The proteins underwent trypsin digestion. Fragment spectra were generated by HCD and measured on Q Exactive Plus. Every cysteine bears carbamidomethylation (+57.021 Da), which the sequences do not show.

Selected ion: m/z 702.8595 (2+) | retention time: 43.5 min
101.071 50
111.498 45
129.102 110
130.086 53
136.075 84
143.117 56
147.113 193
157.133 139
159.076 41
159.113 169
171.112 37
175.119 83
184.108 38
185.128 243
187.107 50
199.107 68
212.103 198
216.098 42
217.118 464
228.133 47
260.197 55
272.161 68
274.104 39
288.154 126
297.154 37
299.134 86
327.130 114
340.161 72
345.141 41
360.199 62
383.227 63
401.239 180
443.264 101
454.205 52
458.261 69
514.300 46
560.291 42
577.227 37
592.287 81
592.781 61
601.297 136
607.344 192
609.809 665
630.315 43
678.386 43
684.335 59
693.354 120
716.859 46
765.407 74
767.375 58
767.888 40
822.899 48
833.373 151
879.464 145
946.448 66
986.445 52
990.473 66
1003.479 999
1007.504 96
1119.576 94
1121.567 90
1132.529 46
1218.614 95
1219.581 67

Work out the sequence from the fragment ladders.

Neutral mass 1403.704 Da (precursor m/z 702.8595, 2+).

y ladder, read from the C-terminal end, beginning with water plus a proton (19.018):
y1 147.113: +128.095 = K
y2 260.197: +113.084 = L/I
y? 607.344: +347.147 = a gap (residues unknown)
y? 678.386: +71.042 = A
y? 765.407: +87.021 = S
y? 879.464: +114.057 = N
y? 1007.504: +128.040 = Q
y? 1121.567: +114.063 = N
y? 1218.614: +97.047 = P
What is left from the last y ion to MH+: 186.10 = a gap that fits W, or S + V (order open)

That gives [186.10]PNQNSA[347.147]LK; these steps do not settle the rest. Read L as L or I.

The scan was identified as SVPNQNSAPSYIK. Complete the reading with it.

186.10: SV, 186.100 by calculation
347.147: PSY, 347.148 by calculation
Calculated mass 1403.704 Da; observed 1403.704 Da.

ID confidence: 0.99
What each peak is:
| m/z | ion |
|---|---|
| 609.809 | y11^2 |
| 147.113 | y1 |
| 607.344 | y5 |
| 159.113 | a2 |
| 879.464 | y8 |
| 601.297 | y11-17^2 |
| 129.102 | y1-18 |
| 1007.504 | y9 |
| 1218.614 | y11 |
| 1121.567 | y10 |
| 136.075 | Y immonium |
| 765.407 | y7 |
| 340.161 | int. PNQ |
| 990.473 | y9-17 |
| 260.197 | y2 |
| 130.086 | y1-17 |
| 454.205 | int. PNQN |
| 101.071 | Q immonium |
| 187.107 | b2 |
| 678.386 | y6 |